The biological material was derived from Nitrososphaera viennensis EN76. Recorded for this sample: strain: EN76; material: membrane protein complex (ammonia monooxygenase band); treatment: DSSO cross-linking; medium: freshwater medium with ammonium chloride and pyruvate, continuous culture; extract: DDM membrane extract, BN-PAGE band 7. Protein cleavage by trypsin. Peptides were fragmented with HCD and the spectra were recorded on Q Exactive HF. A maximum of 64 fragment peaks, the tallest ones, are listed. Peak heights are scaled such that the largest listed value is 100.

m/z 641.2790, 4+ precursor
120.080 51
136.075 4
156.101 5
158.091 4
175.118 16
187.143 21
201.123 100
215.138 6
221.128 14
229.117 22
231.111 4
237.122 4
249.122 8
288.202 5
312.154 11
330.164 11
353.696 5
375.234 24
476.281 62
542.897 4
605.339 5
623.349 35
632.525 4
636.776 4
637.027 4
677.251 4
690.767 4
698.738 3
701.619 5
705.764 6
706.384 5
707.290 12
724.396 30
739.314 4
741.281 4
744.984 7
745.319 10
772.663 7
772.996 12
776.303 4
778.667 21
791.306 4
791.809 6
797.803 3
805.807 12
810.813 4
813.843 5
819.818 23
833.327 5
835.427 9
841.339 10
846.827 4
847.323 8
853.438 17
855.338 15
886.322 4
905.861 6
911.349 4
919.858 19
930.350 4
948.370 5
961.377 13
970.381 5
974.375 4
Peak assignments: 175.118 [y1], 288.202 [y2], 375.234 [y3], 476.281 [y4], 623.349 [y5], 724.396 [y6], 853.438 [y7], 707.290 [y19^3], 744.984 [y20^3], 778.667 [y21^3], 229.117 [b2], 330.164 [b3], 974.375 [b8], 690.767 [b12^2], 791.306 [b14^2], 819.818 [b15^2], 855.338 [b16^2], 919.858 [b17^2], 970.381 [b18^2], 158.091 [y1-NH3], 605.339 [y5-H2O], 706.384 [y6-H2O], 353.696 [y6-H2O^2], 835.427 [y7-H2O], 312.154 [b3-H2O], 810.813 [b15-H2O^2], 846.827 [b16-NH3^2], 911.349 [b17-NH3^2], 961.377 [b18-H2O^2], 201.123 [a2], 636.776 [p-H2O^4], 637.027 [p-NH3^4], 187.143 [IT-CO internal], 215.138 [IT internal], 221.128 [TF-CO internal], 231.111 [TF-H2O internal], 249.122 [TF internal], 120.080 [Imm-F], 136.075 [Imm-Y], 745.319 [y20^3 iso1], 791.809 [b14^2 iso1]
Leading candidate: DITITYNDPHGDSNGAETFTSIR and a calcium ion in place of two protons (+37.947 Da), position not fixed by the fragments, high
Protein's organism: Nitrososphaera viennensis